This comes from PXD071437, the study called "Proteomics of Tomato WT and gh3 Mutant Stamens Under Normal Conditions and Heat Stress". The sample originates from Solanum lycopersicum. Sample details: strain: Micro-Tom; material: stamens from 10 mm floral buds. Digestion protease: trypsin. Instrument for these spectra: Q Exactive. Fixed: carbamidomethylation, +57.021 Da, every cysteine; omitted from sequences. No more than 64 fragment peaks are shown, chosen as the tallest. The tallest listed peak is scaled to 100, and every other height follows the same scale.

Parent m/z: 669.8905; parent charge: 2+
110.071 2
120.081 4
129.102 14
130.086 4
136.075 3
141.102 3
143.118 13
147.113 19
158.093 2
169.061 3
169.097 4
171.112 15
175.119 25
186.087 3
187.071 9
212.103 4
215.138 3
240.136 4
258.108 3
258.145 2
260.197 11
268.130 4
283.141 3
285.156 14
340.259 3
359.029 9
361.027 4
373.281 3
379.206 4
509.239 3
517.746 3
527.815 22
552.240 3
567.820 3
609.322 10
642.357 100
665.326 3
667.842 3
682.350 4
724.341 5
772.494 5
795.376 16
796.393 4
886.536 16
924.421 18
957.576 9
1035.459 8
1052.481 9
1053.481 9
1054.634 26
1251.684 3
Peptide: VANPANTNALILK, 0.99
PTMs: none
Intensity explained: 38%
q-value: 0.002
Neutral mass: 1337.766 Da
Specificity: one end was not made by the enzyme
Order taken from the database: V1-A2, T7-L10
Labelled peaks: 147.113 is y1; 260.197 is y2; 373.281 is y3; 772.494 is y7; 886.536 is y8; 957.576 is y9; 1054.634 is y10; 527.815 is y10++; 171.112 is b2; 285.156 is b3; 129.102 is y1-H2O; 130.086 is y1-NH3; 268.130 is b3-NH3; 143.118 is a2; 283.141 is internal-ANP; 340.259 is internal-LIL